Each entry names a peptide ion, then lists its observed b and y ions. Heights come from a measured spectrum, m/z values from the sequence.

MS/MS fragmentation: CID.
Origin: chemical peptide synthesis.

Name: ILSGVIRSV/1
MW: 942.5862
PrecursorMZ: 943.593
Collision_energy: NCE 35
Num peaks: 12
314.207 1 b3+
361.219 4 y3+
371.229 4 b4+
470.297 32 b5+
474.303 6 y4+
573.372 1 y5+
583.381 16 b6+
630.393 11 y6+
717.425 8 y7+
739.482 100 b7+
826.515 58 b8+
830.509 3 y8+

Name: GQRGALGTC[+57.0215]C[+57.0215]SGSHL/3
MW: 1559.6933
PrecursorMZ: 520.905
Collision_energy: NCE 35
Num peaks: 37
186.087 3 b2+
200.109 1 b4++
207.111 4 y4++
250.627 2 y5++
269.161 8 y2+
292.169 8 b6++
330.642 16 y6++
342.188 7 b3+
356.193 11 y3+
371.204 26 b8++
399.210 4 b4+
410.657 22 y7++
413.214 35 y4+
451.219 36 b9++
461.181 34 y8++
470.247 21 b5+
489.692 46 y9++
500.246 100 y5+
531.234 4 b10++
546.234 16 y10++
574.750 9 b11++
581.753 4 y11++
583.331 28 b6+
603.261 20 b12++
610.263 10 y12++
640.353 33 b7+
660.277 82 y6+
688.314 58 y13++
715.307 51 b14++
741.400 13 b8+
752.343 6 y14++
820.308 21 y7+
901.431 8 b9+
921.355 3 y8+
978.377 3 y9+
1061.462 1 b10+
1148.494 1 b11+

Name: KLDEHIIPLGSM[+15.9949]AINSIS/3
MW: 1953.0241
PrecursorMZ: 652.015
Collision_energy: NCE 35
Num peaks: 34
219.134 1 y2+
242.186 1 b2+
306.166 1 y3+
312.161 1 b5++
357.213 1 b3+
368.703 2 b6++
420.209 2 y4+
425.245 16 b7++
473.771 1 b8++
486.256 2 b4+
530.313 6 b9++
533.293 1 y5+
602.340 14 b11++
623.315 18 b5+
675.858 3 b12++
711.376 5 b13++
734.895 1 y14++
736.399 2 b6+
751.365 2 y7+
767.919 26 b14++
799.416 1 y15++
824.940 24 b15++
838.398 1 y8+
849.483 10 b7+
856.930 2 y16++
868.456 100 b16++
895.419 1 y9+
913.472 2 y17++
924.998 73 b17++
1008.503 1 y10+
1059.620 1 b9+
1105.556 4 y11+
1203.673 1 b11+
1218.640 1 y12+

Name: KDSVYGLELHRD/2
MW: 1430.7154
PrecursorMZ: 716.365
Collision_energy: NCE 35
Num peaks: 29
244.129 13 b2+
290.146 11 y2+
331.161 3 b3+
382.203 1 b7++
391.711 1 y6++
420.222 2 y7++
427.205 19 y3+
430.230 5 b4+
501.754 16 y8++
503.266 1 b9++
540.289 39 y4+
551.288 4 y9++
593.293 18 b5+
594.804 44 y10++
649.846 60 b11++
650.314 37 b6+
652.318 60 y11++
669.331 43 y5+
763.398 16 b7+
782.416 17 y6+
839.437 99 y7+
892.441 16 b8+
1002.500 100 y8+
1005.525 15 b9+
1101.569 12 y9+
1142.584 15 b10+
1188.601 38 y10+
1298.685 1 b11+
1303.628 20 y11+

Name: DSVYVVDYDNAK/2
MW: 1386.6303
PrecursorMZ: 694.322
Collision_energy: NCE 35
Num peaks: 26
203.066 1 b2+
218.150 1 y2+
302.135 9 b3+
332.193 5 y3+
363.159 1 y6++
412.693 1 y7++
447.220 15 y4+
462.227 1 y8++
465.198 18 b4+
543.759 6 y9++
564.266 33 b5+
593.293 9 y10++
610.283 14 y5+
636.809 3 y11++
663.335 30 b6+
725.310 58 y6+
778.362 7 b7+
824.378 100 y7+
923.447 50 y8+
941.425 8 b8+
1056.452 4 b9+
1086.510 41 y9+
1170.495 2 b10+
1185.579 1 y10+
1241.532 3 b11+
1272.611 1 y11+

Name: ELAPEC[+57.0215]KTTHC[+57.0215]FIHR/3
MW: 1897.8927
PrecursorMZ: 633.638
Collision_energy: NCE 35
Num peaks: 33
213.135 1 y3++
243.134 4 b2+
312.178 3 y2+
314.171 3 b3+
366.684 3 y5++
411.224 1 b4+
414.700 1 b7++
425.262 3 y3+
435.214 6 y6++
465.223 1 b8++
536.261 5 y8++
540.266 3 b5+
572.330 10 y4+
584.277 5 b10++
600.309 6 y9++
664.292 1 b11++
680.324 13 y10++
700.297 1 b6+
732.361 9 y5+
737.826 2 b12++
744.845 4 y11++
793.372 100 y12++
794.368 17 b13++
828.890 38 y13++
862.898 5 b14++
869.420 3 y6+
885.432 2 y14++
929.440 1 b8+
970.468 1 y7+
1030.487 1 b9+
1071.515 1 y8+
1167.546 1 b10+
1199.610 1 y9+

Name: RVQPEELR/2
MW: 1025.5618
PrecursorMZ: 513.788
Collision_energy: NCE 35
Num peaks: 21
175.119 26 y1+
241.148 1 b4++
256.177 3 b2+
273.648 1 y4++
288.203 71 y2+
305.669 1 b5++
322.174 1 y5++
370.190 1 b6++
384.235 30 b3+
386.203 1 y6++
417.246 27 y3+
426.732 1 b7++
435.738 1 y7++
481.288 2 b4+
546.288 1 y4+
610.331 37 b5+
643.341 21 y5+
739.373 100 b6+
771.400 8 y6+
852.457 37 b7+
870.468 23 y7+

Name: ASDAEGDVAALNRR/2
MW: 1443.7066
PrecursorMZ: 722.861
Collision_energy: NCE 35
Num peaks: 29
274.103 2 b3+
331.220 1 y2+
345.140 1 b4+
400.248 52 y7++
445.263 1 y3+
457.762 1 y8++
474.183 2 b5+
486.273 28 y9++
531.205 1 b6+
550.794 1 y10++
558.347 1 y4+
586.313 100 y11++
629.384 2 y5+
635.805 1 b13++
643.826 7 y12++
646.231 5 b7+
687.342 1 y13++
700.421 3 y6+
745.300 1 b8+
799.490 13 y7+
816.337 1 b9+
887.374 1 b10+
914.517 1 y8+
971.538 1 y9+
1000.458 1 b11+
1100.581 1 y10+
1114.501 1 b12+
1171.618 1 y11+
1270.602 3 b13+